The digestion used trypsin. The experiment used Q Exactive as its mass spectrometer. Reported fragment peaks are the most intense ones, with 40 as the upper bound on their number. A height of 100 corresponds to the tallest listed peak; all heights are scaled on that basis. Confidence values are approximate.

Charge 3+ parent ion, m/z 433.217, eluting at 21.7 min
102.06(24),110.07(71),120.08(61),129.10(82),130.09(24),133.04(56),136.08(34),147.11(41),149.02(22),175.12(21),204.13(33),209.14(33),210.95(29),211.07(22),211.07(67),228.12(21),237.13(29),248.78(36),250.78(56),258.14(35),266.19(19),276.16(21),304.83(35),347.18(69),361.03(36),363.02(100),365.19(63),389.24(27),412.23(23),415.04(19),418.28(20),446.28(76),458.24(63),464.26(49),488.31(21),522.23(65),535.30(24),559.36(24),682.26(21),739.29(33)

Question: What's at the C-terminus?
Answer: K, lysine.

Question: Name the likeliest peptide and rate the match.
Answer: {"KIGFIGC[Carbamidomethyl]GNM[Oxidation]GK": "99%"}

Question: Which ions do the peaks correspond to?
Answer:
m/z 147.11: y1+
m/z 204.13: y2+
m/z 522.23: y5+
m/z 682.26: y6+
m/z 739.29: y7+
m/z 446.28: b4+
m/z 559.36: b5+
m/z 129.10: y1-H2O+
m/z 130.09: y1-NH3+
m/z 458.24: y5-CH4SO+
m/z 418.28: a4+
m/z 120.08: Imm-F
m/z 133.04: Imm-C(cam)

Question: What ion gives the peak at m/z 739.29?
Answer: Assignment for m/z 739.29: y7+, i.e. the last 7 residues (GCGNMGK), charge 1+.

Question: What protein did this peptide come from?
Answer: Pyrroline-5-carboxylate reductase (proC, P0A9L8), residues 4 to 15.